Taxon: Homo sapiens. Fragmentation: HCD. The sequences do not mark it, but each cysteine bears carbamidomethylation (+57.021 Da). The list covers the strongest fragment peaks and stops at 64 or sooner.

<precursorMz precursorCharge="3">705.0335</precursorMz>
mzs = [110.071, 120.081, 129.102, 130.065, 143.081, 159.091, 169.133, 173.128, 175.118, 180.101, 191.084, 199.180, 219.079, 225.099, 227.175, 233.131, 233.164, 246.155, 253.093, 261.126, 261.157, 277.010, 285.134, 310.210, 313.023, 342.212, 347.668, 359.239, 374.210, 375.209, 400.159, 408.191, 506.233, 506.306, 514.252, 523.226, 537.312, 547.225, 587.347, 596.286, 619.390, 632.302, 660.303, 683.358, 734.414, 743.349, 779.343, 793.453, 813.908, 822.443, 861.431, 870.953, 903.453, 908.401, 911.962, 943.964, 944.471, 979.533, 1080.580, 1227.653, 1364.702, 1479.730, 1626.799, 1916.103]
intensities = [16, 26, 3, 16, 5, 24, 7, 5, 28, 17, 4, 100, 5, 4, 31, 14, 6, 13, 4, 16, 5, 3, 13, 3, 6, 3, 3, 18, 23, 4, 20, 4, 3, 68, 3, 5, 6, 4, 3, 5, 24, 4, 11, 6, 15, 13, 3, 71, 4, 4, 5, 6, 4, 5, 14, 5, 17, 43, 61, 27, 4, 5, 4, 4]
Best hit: IIM(ox)IFDHFTWSSLFLAR, 99%
Calculated mass: 2112.0867 Da; Precursor error: -3.8 ppm; Matched intensity: 78%; Taxon: Homo sapiens; Neutral mass: 2112.079 Da; Order not fixed by the main ion series: none
Peaks accounted for:
110.071: immonium H
120.081: immonium F
159.091: immonium W
175.118: y1
199.180: a2
225.099: internal DH-CO
227.175: b2
233.131: internal IM(ox)-CO
233.164: internal IF-CO
246.155: y2
253.093: internal DH
261.126: internal IM(ox)
261.157: internal IF
285.134: internal HF
310.210: b3-CH4SO
342.212: y3-NH3
359.239: y3
374.210: b3
400.159: internal FDH
408.191: internal M(ox)IF
506.306: y4
547.225: internal FDHF
619.390: y5
793.453: y7
813.908: y13^2+
822.443: b7-CH4SO
911.962: y15-CH4SO^2+
943.964: y15^2+
979.533: y8
1080.580: y9
1227.653: y10
1364.702: y11
1479.730: y12
1626.799: y13